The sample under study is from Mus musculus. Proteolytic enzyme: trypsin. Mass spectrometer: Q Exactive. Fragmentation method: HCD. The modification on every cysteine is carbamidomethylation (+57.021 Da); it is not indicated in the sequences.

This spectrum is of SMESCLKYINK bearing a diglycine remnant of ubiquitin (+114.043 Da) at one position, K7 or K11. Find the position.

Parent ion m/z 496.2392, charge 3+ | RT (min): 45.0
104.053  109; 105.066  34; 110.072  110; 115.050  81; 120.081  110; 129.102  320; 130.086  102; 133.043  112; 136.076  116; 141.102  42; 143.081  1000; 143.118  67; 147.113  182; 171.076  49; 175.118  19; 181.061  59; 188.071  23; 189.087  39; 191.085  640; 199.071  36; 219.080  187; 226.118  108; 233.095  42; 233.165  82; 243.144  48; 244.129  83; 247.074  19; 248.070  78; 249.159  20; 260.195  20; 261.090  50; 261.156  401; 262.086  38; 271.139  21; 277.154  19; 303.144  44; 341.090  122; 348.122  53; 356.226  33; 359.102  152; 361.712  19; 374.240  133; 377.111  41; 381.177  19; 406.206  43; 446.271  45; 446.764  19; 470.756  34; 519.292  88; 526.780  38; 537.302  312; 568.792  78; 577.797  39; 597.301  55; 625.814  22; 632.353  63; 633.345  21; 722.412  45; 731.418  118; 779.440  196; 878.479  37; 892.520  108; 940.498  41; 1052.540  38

site: K7 | peptide: SMESCLK(gg)YINK. y1 at 147.113, y3 at 374.240 and y4 at 537.302: consistent with K7, not with K11.

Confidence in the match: near certain
Assigned peaks:
191.085,a2
261.156,y2
129.102,y1-H2O
537.302,y4
779.440,y5
219.080,b2
147.113,y1
359.102,internal ESC-H2O
374.240,y3
136.076,imm(Y)
133.043,imm(C(cam))
104.053,imm(M)
892.520,y6
130.086,y1-NH3
519.292,y4-H2O
244.129,y2-NH3
248.070,internal SC
348.122,b3
261.090,internal ME
243.144,y2-H2O
406.206,internal K(gg)Y
233.095,internal ME-CO
377.111,internal ESC
526.780,y7 2+
356.226,y3-H2O
625.814,y9-H2O 2+
249.159,internal YI-CO
446.764,y6 2+
277.154,internal YI